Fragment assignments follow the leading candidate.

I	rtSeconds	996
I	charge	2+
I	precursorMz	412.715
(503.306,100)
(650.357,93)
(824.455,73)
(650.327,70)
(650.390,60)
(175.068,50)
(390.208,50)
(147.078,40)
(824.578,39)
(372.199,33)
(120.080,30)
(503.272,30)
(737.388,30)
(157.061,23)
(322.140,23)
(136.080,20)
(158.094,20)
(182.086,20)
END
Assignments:
  120.080 imm. F
  147.078 a2+
  157.061 b2-H2O+
  158.094 y1-NH3+
  175.068 b2+
  322.140 b3+
  372.199 y3-H2O+
  390.208 y3+
  650.327 b6+
  650.357 y5+
  737.388 y6+
Best match: SSFINTR [0.95]
PTMs: none | Calculated monoisotopic mass: 823.4188 Da | Intensity explained: 57% | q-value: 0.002 | Measured neutral mass: 823.415 Da | Order not fixed by the main ion series: N5-T6

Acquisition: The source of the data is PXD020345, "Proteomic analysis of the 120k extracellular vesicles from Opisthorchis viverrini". The specimen is from Opisthorchis viverrini. Experimental condition: material: 120k extracellular vesicles from adult worm excretory/secretory products; medium: RPMI 1640 with 1% glucose; fraction: gel slice 1. Protein cleavage by trypsin. Analysis was carried out on TripleTOF 6600.